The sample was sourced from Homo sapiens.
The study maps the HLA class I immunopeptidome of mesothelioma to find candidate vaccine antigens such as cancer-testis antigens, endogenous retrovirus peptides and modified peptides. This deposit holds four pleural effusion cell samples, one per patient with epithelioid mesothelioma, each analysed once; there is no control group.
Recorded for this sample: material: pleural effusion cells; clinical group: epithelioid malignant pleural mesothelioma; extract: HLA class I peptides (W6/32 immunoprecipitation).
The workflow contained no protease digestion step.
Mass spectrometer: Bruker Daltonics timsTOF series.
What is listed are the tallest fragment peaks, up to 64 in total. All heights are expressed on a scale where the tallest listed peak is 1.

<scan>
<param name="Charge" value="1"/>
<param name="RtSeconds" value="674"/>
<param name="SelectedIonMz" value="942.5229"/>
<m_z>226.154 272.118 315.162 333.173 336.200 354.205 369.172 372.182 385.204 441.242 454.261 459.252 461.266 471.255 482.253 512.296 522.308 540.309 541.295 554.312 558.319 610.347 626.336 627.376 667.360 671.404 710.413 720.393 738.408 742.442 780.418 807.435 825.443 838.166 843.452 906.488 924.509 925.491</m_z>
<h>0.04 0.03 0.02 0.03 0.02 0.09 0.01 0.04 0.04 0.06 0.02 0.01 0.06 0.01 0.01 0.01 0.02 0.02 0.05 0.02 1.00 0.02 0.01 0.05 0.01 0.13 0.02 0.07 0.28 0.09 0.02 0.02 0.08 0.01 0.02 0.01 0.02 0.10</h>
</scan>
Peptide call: AEALPKQSV - 99%
Modified residues: none; Elemental formula: C41H71N11O14; Precursor mass error: -2.7 ppm; Share of listed intensity explained: 89%; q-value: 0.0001; Source protein: Transcription factor BTF3 (BTF3, P20290); Protein positions: 166-174; Measured neutral mass: 941.516 Da
Ions assigned:
mz,ion
558.319,y5
738.408,b7
671.404,y6
925.491,precursor-NH3
742.442,y7
354.205,internal-PKQ
825.443,b8
720.393,b7-H2O
441.242,internal-PKQS
461.266,y4
541.295,y5-NH3
226.154,internal-PK
385.204,b4
333.173,y3
272.118,b3
610.347,b6
540.309,y5-H2O
807.435,b8-H2O
710.413,a7
315.162,y3-H2O
924.509,precursor-H2O
454.261,a5
482.253,b5